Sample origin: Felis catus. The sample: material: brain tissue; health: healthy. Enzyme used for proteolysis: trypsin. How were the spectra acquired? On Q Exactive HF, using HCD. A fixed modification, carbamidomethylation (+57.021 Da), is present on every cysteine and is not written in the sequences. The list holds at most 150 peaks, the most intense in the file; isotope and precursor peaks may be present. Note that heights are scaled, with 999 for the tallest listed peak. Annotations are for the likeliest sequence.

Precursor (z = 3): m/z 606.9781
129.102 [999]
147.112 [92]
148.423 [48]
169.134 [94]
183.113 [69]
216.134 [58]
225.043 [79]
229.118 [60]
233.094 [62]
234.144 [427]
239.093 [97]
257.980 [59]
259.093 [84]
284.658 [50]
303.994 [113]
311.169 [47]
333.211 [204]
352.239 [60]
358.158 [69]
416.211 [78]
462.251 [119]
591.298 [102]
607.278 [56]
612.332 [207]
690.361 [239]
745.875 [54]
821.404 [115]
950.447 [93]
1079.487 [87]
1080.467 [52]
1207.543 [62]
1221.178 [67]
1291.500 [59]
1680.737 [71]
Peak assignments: 147.11: y1, 234.14: y2, 333.21: y3, 462.25: y4, 591.30: y5, 690.36: y6, 821.40: y7, 950.45: y8, 1079.49: y9, 745.88: y13 2+, 416.21: b4, 612.33: b6, 129.10: y1-H2O, 216.13: y2-H2O, 183.11: b2-NH3, 311.17: b3-H2O, 229.12: VE internal, 259.09: EE internal, 358.16: VEE internal
First choice: KAESPVKEEMVEEVSK (confidence 0.99)
PTMs: none
Calculated mass: 1817.9081 Da
Error: +2.4 ppm
Bonds covered: 12 of 15
Protein: Neurofilament medium polypeptide (NEFM, A0ABI7YX24)
Position in protein: 680-695
Order not shown by the fragments: K1-E3, P5-V6